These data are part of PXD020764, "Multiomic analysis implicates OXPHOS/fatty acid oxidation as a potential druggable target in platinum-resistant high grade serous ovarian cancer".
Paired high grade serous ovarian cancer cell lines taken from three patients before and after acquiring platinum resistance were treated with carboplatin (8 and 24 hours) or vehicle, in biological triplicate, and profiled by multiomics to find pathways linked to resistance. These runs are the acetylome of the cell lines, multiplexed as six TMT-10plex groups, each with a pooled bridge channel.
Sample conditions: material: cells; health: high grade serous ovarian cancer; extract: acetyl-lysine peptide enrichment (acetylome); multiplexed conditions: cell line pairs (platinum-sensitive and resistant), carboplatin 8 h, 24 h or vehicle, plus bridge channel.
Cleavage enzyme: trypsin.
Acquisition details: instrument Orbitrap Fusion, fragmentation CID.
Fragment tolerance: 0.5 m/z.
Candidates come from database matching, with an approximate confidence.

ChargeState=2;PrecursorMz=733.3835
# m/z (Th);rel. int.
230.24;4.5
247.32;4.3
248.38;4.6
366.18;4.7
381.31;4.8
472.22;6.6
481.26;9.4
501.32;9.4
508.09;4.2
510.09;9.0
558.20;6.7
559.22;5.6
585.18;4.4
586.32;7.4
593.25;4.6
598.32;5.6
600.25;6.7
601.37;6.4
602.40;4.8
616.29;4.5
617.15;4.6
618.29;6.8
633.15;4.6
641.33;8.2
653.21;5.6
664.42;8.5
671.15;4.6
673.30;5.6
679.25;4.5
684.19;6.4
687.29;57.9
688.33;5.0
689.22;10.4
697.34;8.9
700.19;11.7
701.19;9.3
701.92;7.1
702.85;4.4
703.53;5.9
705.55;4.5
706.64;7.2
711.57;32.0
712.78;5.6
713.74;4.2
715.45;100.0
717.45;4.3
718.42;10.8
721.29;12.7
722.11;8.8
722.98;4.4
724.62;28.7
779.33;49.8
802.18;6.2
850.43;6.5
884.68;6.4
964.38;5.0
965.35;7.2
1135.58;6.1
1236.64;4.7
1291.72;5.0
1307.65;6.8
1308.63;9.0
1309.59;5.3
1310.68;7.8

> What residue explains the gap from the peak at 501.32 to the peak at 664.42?
The gap is 163.10, which matches tyrosine (Y), residue mass 163.06.

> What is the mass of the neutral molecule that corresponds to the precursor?
From (m/z − 1.00728) × 2 we get 1464.752 Da.

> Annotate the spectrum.
616.29 y5, 687.29 y6, 965.35 y8, 1135.58 y9, 501.32 b2, 664.42 b3, 779.33 b4, 850.43 b5, 964.38 b6, 1291.72 b9, 724.62 precursor-H2O²⁺, 688.33 y6 13C

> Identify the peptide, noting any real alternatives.
(tmt)-TK(ac)YDANQQAR, probability 99%

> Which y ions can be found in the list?
y5, y6, y8 and y9.

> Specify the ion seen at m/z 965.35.
mz=965.35; ion=y8; description=the last 8 residues (YDANQQAR), charge 1+

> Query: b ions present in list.
b2, b3, b4, b5, b6 and b9.

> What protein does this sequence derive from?
Solute carrier family 35 member E1 (SLC35E1, Q96K37), residues 335 to 344.